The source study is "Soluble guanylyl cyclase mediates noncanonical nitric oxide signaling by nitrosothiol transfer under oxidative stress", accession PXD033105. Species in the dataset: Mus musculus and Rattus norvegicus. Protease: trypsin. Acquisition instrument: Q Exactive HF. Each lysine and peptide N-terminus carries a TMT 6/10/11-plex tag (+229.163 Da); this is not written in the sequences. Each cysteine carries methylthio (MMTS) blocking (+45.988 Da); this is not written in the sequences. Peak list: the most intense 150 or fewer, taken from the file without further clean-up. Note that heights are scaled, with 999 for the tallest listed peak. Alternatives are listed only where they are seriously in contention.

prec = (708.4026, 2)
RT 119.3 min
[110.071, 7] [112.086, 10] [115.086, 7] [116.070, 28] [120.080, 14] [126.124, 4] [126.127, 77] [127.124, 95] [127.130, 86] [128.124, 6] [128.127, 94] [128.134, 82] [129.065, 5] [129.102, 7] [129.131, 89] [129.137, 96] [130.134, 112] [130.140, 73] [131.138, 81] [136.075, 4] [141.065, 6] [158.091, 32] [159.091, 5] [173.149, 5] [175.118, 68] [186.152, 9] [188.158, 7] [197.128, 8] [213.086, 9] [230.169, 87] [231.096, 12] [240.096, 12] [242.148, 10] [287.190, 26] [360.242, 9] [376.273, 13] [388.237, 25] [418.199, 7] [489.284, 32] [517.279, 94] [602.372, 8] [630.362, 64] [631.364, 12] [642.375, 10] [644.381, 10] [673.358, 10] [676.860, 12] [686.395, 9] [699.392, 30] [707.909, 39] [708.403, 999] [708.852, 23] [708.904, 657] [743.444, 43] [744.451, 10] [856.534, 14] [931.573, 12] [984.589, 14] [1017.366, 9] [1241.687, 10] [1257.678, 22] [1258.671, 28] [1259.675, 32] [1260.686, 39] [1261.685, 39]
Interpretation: GTELLLQQER
Match probability: 99%
Modified residues: only the fixed ones
Monoisotopic mass: 1414.7983 Da
Precursor mass error: -5.4 ppm
Bonds covered: 8 of 9
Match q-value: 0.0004
Fragment matches: imm. R-NH3 at 112.086; reporter at 126.124; reporter at 126.127; reporter at 127.124; reporter at 127.130; reporter at 128.124; reporter at 128.127; reporter at 128.134; reporter at 129.131; reporter at 129.137; reporter at 130.134; reporter at 130.140; reporter at 131.138; y1-NH3 at 158.091; y1 at 175.118; int. TE-H2O at 213.086; tag ion at 230.169; int. TE at 231.096; int. LQ at 242.148; b1 at 287.190; a2 at 360.242; b2 at 388.237; a3 at 489.284; b3 at 517.279; a4 at 602.372; b4 at 630.362; b4 13C at 631.364; y5 at 673.358; prec-H2O^2 at 699.392; prec^2 at 708.403; prec^2 13C at 708.904; b5 at 743.444; b5 13C at 744.451; b6 at 856.534; b7 at 984.589; b9 at 1241.687